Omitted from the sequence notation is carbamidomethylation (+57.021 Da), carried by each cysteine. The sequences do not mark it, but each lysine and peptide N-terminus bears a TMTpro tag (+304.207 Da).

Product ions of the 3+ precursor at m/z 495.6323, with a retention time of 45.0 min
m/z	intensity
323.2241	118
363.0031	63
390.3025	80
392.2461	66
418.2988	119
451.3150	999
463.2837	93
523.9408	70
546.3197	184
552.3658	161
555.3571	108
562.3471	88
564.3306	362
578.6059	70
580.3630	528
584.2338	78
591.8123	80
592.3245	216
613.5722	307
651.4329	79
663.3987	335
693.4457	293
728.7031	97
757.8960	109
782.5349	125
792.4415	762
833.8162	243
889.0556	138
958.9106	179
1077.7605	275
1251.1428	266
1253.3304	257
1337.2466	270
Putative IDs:
1) SATVELEK - 99%
Modifications: only the fixed ones | Monoisotopic mass: 1483.8743 Da | Share of listed intensity explained: 51% | Taxon: Homo sapiens | Neutral mass: 1483.875 Da | Order not fixed by the main ion series: none
Ion assignments:
323.2241	118	?
363.0031	63	?
390.3025	80	?
392.2461	66	b1
418.2988	119	?
451.3150	999	y1
463.2837	93	b2
523.9408	70	?
546.3197	184	b3-H2O
552.3658	161	?
555.3571	108	?
562.3471	88	y2-H2O
564.3306	362	b3
578.6059	70	?
580.3630	528	y2
584.2338	78	?
591.8123	80	?
592.3245	216	?
613.5722	307	?
651.4329	79	?
663.3987	335	b4
693.4457	293	y3
728.7031	97	?
757.8960	109	?
782.5349	125	?
792.4415	762	b5
833.8162	243	?
889.0556	138	?
958.9106	179	?
1077.7605	275	?
1251.1428	266	?
1253.3304	257	?
1337.2466	270	?

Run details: Material from Homo sapiens was analysed. Urea lysis, reduction/alkylation, Lys-C digestion, TMTpro 16-plex labelling, pooling, high-pH reversed-phase fractionation into 24 concatenated fractions; nanoLC C18 120-min gradient, Q Exactive HF-X, top-20 DDA. Experimental condition: run type: fraction series; extract: whole proteome (no phospho-enrichment); tmt channels: vehicle (DMSO) or ALK inhibitor (AL1), monoculture or coculture with fibroblasts, 4 replicates each; fraction: 12.